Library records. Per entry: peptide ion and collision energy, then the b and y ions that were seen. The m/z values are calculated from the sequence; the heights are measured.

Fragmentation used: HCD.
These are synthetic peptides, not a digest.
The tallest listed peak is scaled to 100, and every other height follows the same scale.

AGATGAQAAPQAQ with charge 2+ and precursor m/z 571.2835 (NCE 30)
129.066  5 "b2"
147.076  96 "y1"
200.103  11 "b3"
218.114  61 "y2"
301.151  8 "b4"
346.172  4 "y3"
358.172  9 "b5"
429.209  15 "b6"
443.225  100 "y4"
514.262  22 "y5"
557.268  12 "b7"
628.305  25 "b8"
699.342  46 "b9"
713.358  3 "y7"
796.395  4 "b10"
924.453  17 "b11"
995.490  9 "b12"

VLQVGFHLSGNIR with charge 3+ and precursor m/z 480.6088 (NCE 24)
175.119  1 "y1"
213.160  28 "b2"
341.218  12 "b3"
398.725  10 "y7^2"
459.267  3 "y4"
472.259  4 "y8^2"
500.770  36 "y9^2"
546.299  14 "y5"
550.304  70 "y10^2"
614.333  100 "y11^2"
659.383  12 "y6"
670.875  54 "y12^2"
796.442  6 "y7"
1000.532  6 "y9"

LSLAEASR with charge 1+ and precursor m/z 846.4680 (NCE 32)
175.119  91 "y1"
201.123  15 "b2"
262.151  18 "y2"
314.207  16 "b3"
333.188  100 "y3"
385.245  26 "b4"
462.231  16 "y4"
514.287  23 "b5"
646.352  12 "y6"

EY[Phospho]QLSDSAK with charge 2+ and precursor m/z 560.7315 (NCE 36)
147.113  39 "y1"
218.150  25 "y2"
305.182  58 "y3"
373.080  10 "b2"
420.209  29 "y4"
496.210  5 "y8^2"
501.138  4 "b3"
507.241  100 "y5"
620.325  51 "y6"
748.384  11 "y7"
991.413  4 "y8"

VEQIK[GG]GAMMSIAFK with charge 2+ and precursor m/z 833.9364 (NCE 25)
147.113  9 "y1"
229.118  10 "b2"
294.181  11 "y2"
357.177  55 "b3"
365.218  17 "y3"
470.261  17 "b4"
565.334  7 "y5"
599.310  10 "y10^2"
655.852  19 "y11^2"
687.349  4 "b12^2"
696.375  14 "y6"
712.399  36 "b5"
719.881  30 "y12^2"
769.420  4 "b6"
784.402  13 "y13^2"
827.415  14 "y7"
840.457  9 "b7"
898.453  10 "y8"
955.474  100 "y9"
1102.538  6 "b9"
1197.612  66 "y10"
1310.696  21 "y11"
1373.692  7 "b12"

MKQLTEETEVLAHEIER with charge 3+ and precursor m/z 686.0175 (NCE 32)
175.119  44 "y1"
260.143  71 "b2"
304.162  13 "y2"
342.177  39 "y5^2"
377.696  20 "y6^2"
388.201  60 "b3"
417.246  23 "y3"
434.238  17 "y7^2"
481.237  2 "b8^2"
483.772  17 "y8^2"
501.285  15 "b4"
545.758  6 "b9^2"
546.288  41 "y4"
548.293  7 "y9^2"
595.292  4 "b10^2"
598.817  21 "y10^2"
602.333  3 "b5"
663.338  19 "y11^2"
683.347  85 "y5"
687.353  22 "b12^2"
727.860  21 "y12^2"
731.376  5 "b6"
754.384  100 "y6"
778.384  71 "y13^2"
820.403  2 "b14^2"
834.926  64 "y14^2"
860.418  5 "b7"
867.468  84 "y7"
898.955  51 "y15^2"
961.466  3 "b8"
963.002  18 "y16^2"
966.537  37 "y8"
1090.509  13 "b9"
1095.579  20 "y9"
1189.577  12 "b10"
1196.627  22 "y10"
1325.670  12 "y11"
1454.712  7 "y12"
1555.760  12 "y13"

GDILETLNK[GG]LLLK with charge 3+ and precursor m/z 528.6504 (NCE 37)
147.113  62 "y1"
173.056  29 "b2"
187.144  35 "y3^2"
260.197  65 "y2"
286.140  36 "b3"
364.755  4 "y5^2"
373.281  40 "y3"
399.224  4 "b4"
421.777  4 "y6^2"
478.319  7 "y7^2"
486.365  49 "y4"
528.842  14 "y8^2"
593.364  6 "y9^2"
649.906  6 "y10^2"
728.503  44 "y5"
842.546  100 "y6"
955.630  47 "y7"
1056.678  66 "y8"
1185.720  28 "y9"
1298.804  5 "y10"

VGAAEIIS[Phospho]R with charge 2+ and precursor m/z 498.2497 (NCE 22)
157.097  74 "b2"
175.119  7 "y1"
228.134  84 "b3"
299.171  69 "b4"
342.117  21 "y2"
349.168  3 "y5^2"
384.686  8 "y6^2"
420.205  29 "y7^2"
428.214  47 "b5"
448.716  11 "y8^2"
455.201  24 "y3"
541.298  34 "b6"
568.285  65 "y4"
654.382  7 "b7"
697.328  62 "y5"
768.365  76 "y6"
839.402  45 "y7"
896.424  100 "y8"

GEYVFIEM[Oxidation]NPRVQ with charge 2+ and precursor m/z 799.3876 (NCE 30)
147.076  6 "y1"
187.071  16 "b2"
246.145  4 "y2"
350.135  100 "b3"
402.246  5 "y3"
445.213  2 "y7^2"
449.203  25 "b4"
499.299  46 "y4"
501.755  3 "y8^2"
575.290  8 "y9^2"
596.271  11 "b5"
613.342  24 "y5"
624.824  2 "y10^2"
709.356  4 "b6"
760.377  27 "y6"
838.398  2 "b7"
889.420  72 "y7"
1002.504  54 "y8"
1149.572  78 "y9"
1248.641  11 "y10"
1352.630  1 "b11"
1411.704  1 "y11"